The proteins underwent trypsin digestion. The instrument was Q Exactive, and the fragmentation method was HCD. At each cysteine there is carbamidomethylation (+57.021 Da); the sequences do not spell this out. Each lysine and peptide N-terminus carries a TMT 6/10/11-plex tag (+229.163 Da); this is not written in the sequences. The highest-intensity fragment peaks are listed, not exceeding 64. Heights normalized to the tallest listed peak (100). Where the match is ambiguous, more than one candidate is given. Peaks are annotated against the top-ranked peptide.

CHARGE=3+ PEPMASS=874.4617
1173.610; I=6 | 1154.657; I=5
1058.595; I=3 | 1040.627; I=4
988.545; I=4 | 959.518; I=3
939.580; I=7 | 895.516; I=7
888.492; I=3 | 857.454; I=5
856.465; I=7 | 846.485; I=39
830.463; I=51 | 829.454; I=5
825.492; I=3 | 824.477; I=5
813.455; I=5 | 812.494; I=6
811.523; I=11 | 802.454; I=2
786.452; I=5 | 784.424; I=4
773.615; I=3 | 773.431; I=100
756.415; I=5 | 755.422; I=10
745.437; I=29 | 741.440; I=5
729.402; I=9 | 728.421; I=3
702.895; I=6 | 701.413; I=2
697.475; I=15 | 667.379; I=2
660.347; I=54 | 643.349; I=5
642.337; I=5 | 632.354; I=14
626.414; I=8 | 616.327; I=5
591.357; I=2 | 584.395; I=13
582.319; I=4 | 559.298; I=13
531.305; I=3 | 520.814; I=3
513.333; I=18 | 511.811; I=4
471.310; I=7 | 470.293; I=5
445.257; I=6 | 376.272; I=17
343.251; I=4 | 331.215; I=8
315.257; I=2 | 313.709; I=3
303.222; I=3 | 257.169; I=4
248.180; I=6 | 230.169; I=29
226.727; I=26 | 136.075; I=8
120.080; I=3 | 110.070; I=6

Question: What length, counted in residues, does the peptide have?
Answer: Residue count: 18.

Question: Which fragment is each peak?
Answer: y1 (376.27), y2 (513.33), y2++ (257.17), y3 (626.41), y3++ (313.71), y4 (741.44), y5 (888.49), y6 (959.52), b1 (343.25), b2 (471.31), b3 (584.40), b4 (697.48), b5 (811.52), b6 (939.58), b7 (1040.63), b8 (1154.66), y5-CH4SO (824.48), y6-CH4SO (895.52), y8-CH4SO (1173.61), a1 (315.26), imm. H (110.07), imm. Y (136.08), whole tag (230.17), y5-CH4SO M+1 (825.49)

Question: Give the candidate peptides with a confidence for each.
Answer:
1) IQLLNQTNMVDYAM(+15.99)DIHK | 98%

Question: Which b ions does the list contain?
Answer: b1, b2, b3, b4, b5, b6, b7 and b8.

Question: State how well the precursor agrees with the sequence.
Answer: Calculated m/z: 874.4659; error: -4.8 ppm.